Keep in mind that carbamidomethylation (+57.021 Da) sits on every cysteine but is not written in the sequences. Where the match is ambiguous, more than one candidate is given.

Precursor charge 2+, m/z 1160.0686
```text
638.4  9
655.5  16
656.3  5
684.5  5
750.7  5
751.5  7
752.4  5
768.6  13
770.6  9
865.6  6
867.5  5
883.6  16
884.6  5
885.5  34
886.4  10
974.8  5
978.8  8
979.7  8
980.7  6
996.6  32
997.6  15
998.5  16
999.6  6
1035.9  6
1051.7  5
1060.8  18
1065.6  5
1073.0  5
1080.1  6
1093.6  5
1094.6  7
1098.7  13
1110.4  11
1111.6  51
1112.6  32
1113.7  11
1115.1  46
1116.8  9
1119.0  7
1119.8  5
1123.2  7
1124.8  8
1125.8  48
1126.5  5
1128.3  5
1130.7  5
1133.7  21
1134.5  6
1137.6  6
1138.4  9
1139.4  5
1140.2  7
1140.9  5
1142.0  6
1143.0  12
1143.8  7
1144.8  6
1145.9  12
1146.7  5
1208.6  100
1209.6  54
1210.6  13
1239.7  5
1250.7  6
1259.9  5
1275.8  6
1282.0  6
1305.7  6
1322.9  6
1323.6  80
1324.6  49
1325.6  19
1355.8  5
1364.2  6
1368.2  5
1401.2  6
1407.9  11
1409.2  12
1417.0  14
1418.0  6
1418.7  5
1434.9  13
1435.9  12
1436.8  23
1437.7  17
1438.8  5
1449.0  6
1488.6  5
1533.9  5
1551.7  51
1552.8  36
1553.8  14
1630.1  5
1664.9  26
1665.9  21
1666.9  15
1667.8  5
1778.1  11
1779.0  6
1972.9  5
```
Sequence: AQGLGDIIDIDPLIDDYSGSGGK
Certainty: 0.99
Modified residues: none; Monoisotopic mass: 2318.1278 Da; Intensity explained: 60%; Cleavages seen: 11 of 22; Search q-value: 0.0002; Source protein: Kinesin-like protein KIF1B (Kif1b, Q60575); Position in protein: 385-407; Measured neutral mass: 2318.123 Da; Residues whose order the peaks leave open: G3-D6, D16-K23
Assignments:
770.6,y8
885.5,y9
998.5,y10
1111.6,y11
1208.6,y12
1323.6,y13
1436.8,y14
1551.7,y15
1778.1,y17
1060.8,y21(2+)
1124.8,y22(2+)
768.6,b8
883.6,b9
996.6,b10
1434.9,b14
867.5,y9-H2O
1305.7,y13-H2O
1418.7,y14-H2O
1533.9,y15-H2O
751.5,b8-NH3
865.6,b9-H2O
978.8,b10-H2O
979.7,b10-NH3
638.4,b7-NH3 or y7-NH3
655.5,b7 or y7
1664.9,y16 or b16
884.6,b9+i
886.4,y9+i
980.7,b10-NH3+i
997.6,b10+i
999.6,y10+i
1112.6,y11+i
1209.6,y12+i
1324.6,y13+i
1435.9,b14+i
1437.7,y14+i
1552.8,y15+i
1779.0,y17+i

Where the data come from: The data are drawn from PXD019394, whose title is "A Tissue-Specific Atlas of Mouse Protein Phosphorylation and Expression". Organism: Mus musculus. Sample details: run type: fraction series; material: brain; extract: whole proteome, in-gel tryptic digest; fraction: 3. Protease for the digest: trypsin. Setup: LTQ Orbitrap, CID. Fragment masses are of low resolution, good to about 0.5 m/z.